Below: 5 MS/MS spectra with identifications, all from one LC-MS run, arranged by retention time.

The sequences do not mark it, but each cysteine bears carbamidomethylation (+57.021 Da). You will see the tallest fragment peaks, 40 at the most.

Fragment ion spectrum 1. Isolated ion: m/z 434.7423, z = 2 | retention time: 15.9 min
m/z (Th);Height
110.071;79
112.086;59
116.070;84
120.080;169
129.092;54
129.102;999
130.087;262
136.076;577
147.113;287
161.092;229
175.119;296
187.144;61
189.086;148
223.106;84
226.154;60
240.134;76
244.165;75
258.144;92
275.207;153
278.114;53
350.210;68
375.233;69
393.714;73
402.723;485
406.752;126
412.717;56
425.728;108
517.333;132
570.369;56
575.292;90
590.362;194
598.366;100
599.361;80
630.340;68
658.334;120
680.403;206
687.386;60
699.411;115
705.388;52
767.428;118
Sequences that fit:
  TSYLEKK - 99%
Labelled peaks: 129.102 [y_1-H2O]; 130.087 [y_1-NH3]; 136.076 [immonium Y]; 147.113 [y_1]; 161.092 [a_2]; 189.086 [b_2]; 275.207 [y_2]; 517.333 [y_4]; 680.403 [y_5]; 767.428 [y_6]

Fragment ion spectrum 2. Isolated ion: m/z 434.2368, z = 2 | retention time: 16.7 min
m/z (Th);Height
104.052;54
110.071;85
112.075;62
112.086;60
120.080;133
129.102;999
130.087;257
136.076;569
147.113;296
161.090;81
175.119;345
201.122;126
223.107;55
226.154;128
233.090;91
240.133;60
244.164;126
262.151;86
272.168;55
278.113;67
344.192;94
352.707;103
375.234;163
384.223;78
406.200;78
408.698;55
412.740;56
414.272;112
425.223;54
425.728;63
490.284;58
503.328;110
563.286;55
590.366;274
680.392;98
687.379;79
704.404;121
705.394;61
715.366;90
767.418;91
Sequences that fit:
  YNSKLSR - 99%
Labelled peaks: 112.086 [immonium R-NH3]; 136.076 [immonium Y]; 175.119 [y_1]; 262.151 [y_2]; 278.113 [b_2]; 344.192 [y_6-NH3 2+]; 352.707 [y_6 2+]; 375.234 [y_3]; 425.728 [p-NH3 2+]; 503.328 [y_4]; 590.366 [y_5]; 687.379 [y_6-NH3]; 704.404 [y_6]

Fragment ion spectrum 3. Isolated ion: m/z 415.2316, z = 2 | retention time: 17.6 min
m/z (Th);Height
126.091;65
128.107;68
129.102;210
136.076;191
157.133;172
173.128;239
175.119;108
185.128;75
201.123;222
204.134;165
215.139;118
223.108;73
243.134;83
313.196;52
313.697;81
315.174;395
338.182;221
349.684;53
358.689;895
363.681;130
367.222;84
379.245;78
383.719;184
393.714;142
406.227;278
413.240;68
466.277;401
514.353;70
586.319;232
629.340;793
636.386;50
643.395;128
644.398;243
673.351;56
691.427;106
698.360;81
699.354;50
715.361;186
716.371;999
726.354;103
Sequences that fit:
  LSYKYR - 99%
Labelled peaks: 136.076 [immonium Y]; 173.128 [a_2]; 175.119 [y_1]; 201.123 [b_2]; 315.174 [y_4 2+]; 338.182 [y_2]; 349.684 [y_5-H2O 2+]; 358.689 [y_5 2+]; 406.227 [p-H2O 2+]; 466.277 [y_3]; 629.340 [y_4]; 698.360 [y_5-H2O]; 716.371 [y_5]

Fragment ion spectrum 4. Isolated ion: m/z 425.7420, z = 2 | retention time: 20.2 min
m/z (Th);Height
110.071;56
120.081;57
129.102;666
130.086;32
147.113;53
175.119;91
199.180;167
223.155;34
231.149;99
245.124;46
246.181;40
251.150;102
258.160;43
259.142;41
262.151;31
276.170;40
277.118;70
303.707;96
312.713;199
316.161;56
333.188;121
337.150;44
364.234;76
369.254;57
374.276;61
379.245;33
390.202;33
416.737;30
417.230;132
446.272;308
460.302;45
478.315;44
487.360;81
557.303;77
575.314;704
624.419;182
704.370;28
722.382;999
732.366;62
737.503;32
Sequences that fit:
  KFEIASR - 99%
Labelled peaks: 120.081 [immonium F]; 175.119 [y_1]; 245.124 [y_2-NH3]; 258.160 [b_2-H2O]; 259.142 [b_2-NH3]; 262.151 [y_2]; 276.170 [b_2]; 277.118 [FE internal]; 316.161 [y_3-NH3]; 333.188 [y_3]; 390.202 [FEI internal]; 416.737 [p-H2O 2+]; 417.230 [p-NH3 2+]; 446.272 [y_4]; 557.303 [y_5-H2O]; 575.314 [y_5]; 704.370 [y_6-H2O]; 722.382 [y_6]

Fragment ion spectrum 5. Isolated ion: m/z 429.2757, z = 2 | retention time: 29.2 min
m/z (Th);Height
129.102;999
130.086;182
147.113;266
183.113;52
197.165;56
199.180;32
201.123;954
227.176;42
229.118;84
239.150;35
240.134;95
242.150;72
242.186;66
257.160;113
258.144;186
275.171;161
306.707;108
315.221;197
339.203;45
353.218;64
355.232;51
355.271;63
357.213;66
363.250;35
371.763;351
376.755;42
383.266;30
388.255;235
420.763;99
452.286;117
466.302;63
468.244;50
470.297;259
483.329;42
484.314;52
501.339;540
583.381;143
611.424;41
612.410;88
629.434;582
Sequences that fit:
  DLKLLQK - 99%
Labelled peaks: 129.102 [y_1-H2O]; 130.086 [y_1-NH3]; 147.113 [y_1]; 199.180 [LL-CO internal]; 201.123 [a_2]; 227.176 [LL internal]; 229.118 [b_2]; 242.150 [LQ internal]; 242.186 [LK internal]; 257.160 [y_2-H2O]; 258.144 [y_2-NH3]; 275.171 [y_2]; 306.707 [y_5-NH3 2+]; 315.221 [y_5 2+]; 339.203 [b_3-H2O]; 355.232 [LLQ internal]; 355.271 [LKL internal]; 357.213 [b_3]; 363.250 [y_6-NH3 2+]; 371.763 [y_6 2+]; 388.255 [y_3]; 420.763 [p-NH3 2+]; 452.286 [b_4-H2O]; 470.297 [b_4]; 483.329 [y_4-H2O]; 484.314 [y_4-NH3]; 501.339 [y_4]; 583.381 [b_5]; 612.410 [y_5-NH3]; 629.434 [y_5]

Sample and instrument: The sample: run type: standard. Fragmentation technique: HCD. Material: synthetic peptides.